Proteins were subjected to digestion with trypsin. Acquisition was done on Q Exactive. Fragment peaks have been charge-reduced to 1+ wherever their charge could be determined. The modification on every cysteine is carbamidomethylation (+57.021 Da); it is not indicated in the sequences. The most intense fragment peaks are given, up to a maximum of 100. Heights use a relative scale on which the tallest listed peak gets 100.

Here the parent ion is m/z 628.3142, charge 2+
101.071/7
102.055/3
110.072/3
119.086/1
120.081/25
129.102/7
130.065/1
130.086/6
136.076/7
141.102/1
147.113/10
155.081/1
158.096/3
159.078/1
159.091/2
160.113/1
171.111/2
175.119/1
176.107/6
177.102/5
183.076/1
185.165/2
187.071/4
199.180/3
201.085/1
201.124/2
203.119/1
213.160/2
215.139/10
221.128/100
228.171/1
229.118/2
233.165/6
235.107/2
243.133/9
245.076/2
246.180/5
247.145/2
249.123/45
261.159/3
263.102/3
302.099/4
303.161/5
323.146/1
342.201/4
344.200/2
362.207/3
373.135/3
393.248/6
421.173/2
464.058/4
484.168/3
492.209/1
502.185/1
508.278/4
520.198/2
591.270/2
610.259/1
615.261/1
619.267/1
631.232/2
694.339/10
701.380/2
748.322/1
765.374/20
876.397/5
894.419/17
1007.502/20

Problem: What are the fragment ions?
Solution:
  102.055 imm E
  120.081 imm F
  129.102 y1-18
  130.086 y1-17
  147.113 y1
  159.078 int GE-28
  183.076 int EA-18
  187.071 int GE
  201.085 int EA
  215.139 int LE-28
  221.128 a2
  228.171 y2-18
  233.165 int FL-28
  235.107 int DF-28
  243.133 int LE
  245.076 int ED
  246.180 y2
  247.145 int FV
  249.123 b2
  261.159 int FL
  263.102 int DF
  302.099 int GED
  344.200 b3-18
  362.207 b3
  373.135 int AGED
  393.248 y3
  508.278 y4
  694.339 y6
  765.374 y7
  894.419 y8
  1007.502 y9

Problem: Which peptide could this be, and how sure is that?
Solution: TFLEAGEDFVK
Confidence: very strong, 99%
Alternative assignments: -

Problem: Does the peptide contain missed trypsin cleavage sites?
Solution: Missed sites: 0.

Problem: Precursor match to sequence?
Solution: Computed m/z 628.3139, giving +0.5 ppm error.